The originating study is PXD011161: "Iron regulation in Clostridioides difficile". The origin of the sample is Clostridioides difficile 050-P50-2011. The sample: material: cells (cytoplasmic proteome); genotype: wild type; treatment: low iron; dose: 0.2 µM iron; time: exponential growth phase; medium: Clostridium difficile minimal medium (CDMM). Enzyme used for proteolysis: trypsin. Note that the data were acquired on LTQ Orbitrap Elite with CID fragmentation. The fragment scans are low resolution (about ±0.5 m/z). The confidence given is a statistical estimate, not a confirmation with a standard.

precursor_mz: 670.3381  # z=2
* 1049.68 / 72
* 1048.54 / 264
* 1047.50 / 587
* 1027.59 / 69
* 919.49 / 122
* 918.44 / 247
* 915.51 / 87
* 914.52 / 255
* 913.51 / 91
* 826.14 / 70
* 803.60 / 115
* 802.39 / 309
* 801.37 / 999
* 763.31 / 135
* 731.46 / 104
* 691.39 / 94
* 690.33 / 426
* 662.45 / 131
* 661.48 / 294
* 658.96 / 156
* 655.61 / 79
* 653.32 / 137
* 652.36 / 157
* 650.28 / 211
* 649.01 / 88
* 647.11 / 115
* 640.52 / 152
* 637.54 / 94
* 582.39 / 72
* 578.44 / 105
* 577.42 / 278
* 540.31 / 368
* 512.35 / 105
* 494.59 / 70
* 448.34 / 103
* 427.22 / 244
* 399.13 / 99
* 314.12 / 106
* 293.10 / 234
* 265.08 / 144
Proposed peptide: YEEDIIETISK, 99%
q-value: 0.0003 | Observed mass: 1338.662 Da
Fragment matches: y4 (448.34) | y5 (577.42) | y6 (690.33) | y8 (918.44) | y9 (1047.50) | b2 (293.10) | b5 (650.28) | b6 (763.31) | a2 (265.08) | p-H2O(2+) (661.48) | y5+i (578.44) | y6+i (691.39) | y8+i (919.49) | y9+i (1048.54)